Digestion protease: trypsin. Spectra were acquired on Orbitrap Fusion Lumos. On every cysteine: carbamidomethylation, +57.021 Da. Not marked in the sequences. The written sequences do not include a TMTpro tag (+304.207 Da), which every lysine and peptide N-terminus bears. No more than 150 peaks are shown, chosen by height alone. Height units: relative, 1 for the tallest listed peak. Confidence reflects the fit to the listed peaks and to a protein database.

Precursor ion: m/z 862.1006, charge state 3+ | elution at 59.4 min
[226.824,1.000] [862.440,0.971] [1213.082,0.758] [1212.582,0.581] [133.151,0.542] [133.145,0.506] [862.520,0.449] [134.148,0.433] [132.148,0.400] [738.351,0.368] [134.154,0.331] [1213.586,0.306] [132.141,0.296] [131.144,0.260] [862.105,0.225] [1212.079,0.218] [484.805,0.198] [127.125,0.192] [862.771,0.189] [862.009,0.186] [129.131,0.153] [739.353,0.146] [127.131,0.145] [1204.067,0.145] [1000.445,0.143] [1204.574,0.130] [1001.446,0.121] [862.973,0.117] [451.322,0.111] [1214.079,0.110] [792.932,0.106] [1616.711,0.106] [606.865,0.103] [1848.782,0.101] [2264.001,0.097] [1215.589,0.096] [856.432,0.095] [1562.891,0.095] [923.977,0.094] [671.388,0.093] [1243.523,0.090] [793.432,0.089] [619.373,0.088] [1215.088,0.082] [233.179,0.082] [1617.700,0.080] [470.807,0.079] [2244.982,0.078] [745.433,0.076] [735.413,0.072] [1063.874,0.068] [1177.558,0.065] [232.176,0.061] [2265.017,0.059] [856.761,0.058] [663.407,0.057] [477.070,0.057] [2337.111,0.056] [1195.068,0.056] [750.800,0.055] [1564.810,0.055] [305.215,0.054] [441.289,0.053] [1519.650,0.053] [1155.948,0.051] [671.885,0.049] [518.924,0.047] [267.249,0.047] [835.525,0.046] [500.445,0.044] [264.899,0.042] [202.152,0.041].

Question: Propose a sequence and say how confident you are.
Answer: KGSSPFEQDFDSQNYAR - near certain, 99%

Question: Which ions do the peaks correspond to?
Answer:
- y6, 738.351
- y8, 1000.445
- y10, 1243.523
- y12, 1519.650
- y13, 1616.711
- b3++, 441.289
- b4++, 484.805
- b6++, 606.865
- b7++, 671.388
- b8++, 735.413
- b9++, 792.932
- b11++, 923.977
- prec-NH3+++, 856.432
- prec+++, 862.105
- tag ion, 305.215
- tag reporter, 127.125
- tag reporter, 127.131
- tag reporter, 129.131
- tag reporter, 131.144
- tag reporter, 132.141
- tag reporter, 132.148
- tag reporter, 133.145
- tag reporter, 133.151
- tag reporter, 134.148
- tag reporter, 134.154
- b7++ 13C, 671.885
- y6 13C, 739.353
- b9++ 13C, 793.432
- prec-NH3+++ 13C, 856.761
- y8 13C, 1001.446

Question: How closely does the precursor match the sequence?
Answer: Using the theoretical m/z of 862.1023, one obtains an error of -2.0 ppm.

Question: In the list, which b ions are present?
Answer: b3, b4, b6, b7, b8, b9 and b11.

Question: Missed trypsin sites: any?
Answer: missed=1; after K1.

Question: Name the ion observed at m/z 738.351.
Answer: m/z: 738.351 | Ion: y6 | Description: the last 6 residues (SQNYAR), charge 1+